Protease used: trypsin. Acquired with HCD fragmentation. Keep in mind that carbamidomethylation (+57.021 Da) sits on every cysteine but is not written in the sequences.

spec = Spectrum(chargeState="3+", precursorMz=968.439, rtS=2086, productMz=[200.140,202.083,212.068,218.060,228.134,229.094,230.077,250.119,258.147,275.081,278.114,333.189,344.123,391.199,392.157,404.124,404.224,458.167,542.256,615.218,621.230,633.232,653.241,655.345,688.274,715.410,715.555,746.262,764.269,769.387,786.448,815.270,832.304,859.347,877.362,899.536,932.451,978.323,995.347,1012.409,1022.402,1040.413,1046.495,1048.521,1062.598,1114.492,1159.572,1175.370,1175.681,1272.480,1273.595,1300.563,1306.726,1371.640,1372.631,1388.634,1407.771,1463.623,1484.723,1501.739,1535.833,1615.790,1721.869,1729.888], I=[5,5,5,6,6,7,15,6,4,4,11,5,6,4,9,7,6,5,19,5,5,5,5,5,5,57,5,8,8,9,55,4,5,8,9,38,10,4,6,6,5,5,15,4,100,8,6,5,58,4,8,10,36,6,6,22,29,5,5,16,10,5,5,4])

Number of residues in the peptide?
The peptide has 23 residues.

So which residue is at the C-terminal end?
Lysine, written K.

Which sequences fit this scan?
NDNNYNNYYNIIDNLNYNIHEEK
Estimated probability: 0.99

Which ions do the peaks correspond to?
a2 202.083 | b2-H2O 212.068 | b2 230.077 | y2-H2O 258.147 | b3 344.123 | internal YNI 391.199 | internal NNY 392.157 | b4 458.167 | y4 542.256 | b5 621.230 | y5 655.345 | y6 769.387 | y7 932.451 | b8-NH3 995.347 | y8 1046.495 | y9 1159.572 | b10-NH3 1272.480 | y10 1273.595 | y11-NH3 1371.640 | y11-NH3 13C 1372.631 | y11 1388.634 | y12-NH3 1484.723 | y12 1501.739

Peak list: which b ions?
b2, b3, b4 and b5.